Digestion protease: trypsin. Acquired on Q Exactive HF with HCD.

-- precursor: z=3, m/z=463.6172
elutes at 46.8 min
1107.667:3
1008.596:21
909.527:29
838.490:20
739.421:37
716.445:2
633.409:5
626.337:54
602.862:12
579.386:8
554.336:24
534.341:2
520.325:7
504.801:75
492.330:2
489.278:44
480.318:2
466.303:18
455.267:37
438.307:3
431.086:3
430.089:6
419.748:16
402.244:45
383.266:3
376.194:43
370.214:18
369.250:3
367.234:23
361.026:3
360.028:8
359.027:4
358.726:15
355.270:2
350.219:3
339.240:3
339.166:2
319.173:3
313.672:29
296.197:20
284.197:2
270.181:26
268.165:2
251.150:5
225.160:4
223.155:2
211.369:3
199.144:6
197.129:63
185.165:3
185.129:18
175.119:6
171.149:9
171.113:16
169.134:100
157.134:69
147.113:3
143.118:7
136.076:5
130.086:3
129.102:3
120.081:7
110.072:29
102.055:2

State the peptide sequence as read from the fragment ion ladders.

Charge 3+ and m/z 463.6172 put the neutral mass of the precursor at 1387.830 Da.

Start at 19.018 (water plus a proton) and follow the y series from the C-terminus:
y1 175.119: +156.101 = R
y3 319.173: +144.054 = a gap consistent with G + S
y4 376.194: +57.021 = G
y5 489.278: +113.084 = L/I
y6 626.337: +137.059 = H
y7 739.421: +113.084 = L/I
y8 838.490: +99.069 = V
y9 909.527: +71.037 = A
y10 1008.596: +99.069 = V
y11 1107.667: +99.071 = V
Delta (MH+ - last y): 281.17 = an open gap

Reading from the N-terminal end, the b series starts at a proton (1.007):
b2 185.129: +184.122 = a gap consistent with A + L/I
b? 480.318: +295.189 = an open gap

The complement of y 1107.667 lies 97.05 from b 185.129: P

What the steps support is {184.122}PVVAVLHLG{144.054}R; they leave the rest open. I and L are not distinguished.

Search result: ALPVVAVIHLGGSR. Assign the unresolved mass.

AL accounts for the 184.122 gap (calc. 184.121).
GS accounts for the 144.054 gap (calc. 144.053).
The whole peptide comes to 1387.830 Da, against 1387.830 measured.

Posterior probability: 0.99
What each peak is: {"immonium H": 110.072, "VA-CO internal": 143.118, "a2": 157.134, "PV-CO internal": 169.134, "VA internal": 171.113, "VV-CO internal": 171.149, "y1": 175.119, "b2": 185.129, "PV internal": 197.129, "VV internal": 199.144, "IH-CO internal": 223.155, "IH internal": 251.150, "VVA internal": 270.181, "AVI internal": 284.197, "PVV internal": 296.197, "y6++": 313.672, "y3": 319.173, "VIH internal": 350.219, "PVVA internal": 367.234, "VVAV internal": 369.250, "y7++": 370.214, "y4": 376.194, "VAVI internal": 383.266, "y12+++": 402.244, "y8++": 419.748, "y9++": 455.267, "PVVAV internal": 466.303, "b5": 480.318, "y5": 489.278, "y10++": 504.801, "y11++": 554.336, "PVVAVI internal": 579.386, "y12++": 602.862, "y6": 626.337, "y7": 739.421, "y8": 838.490, "y9": 909.527, "y10": 1008.596, "y11": 1107.667}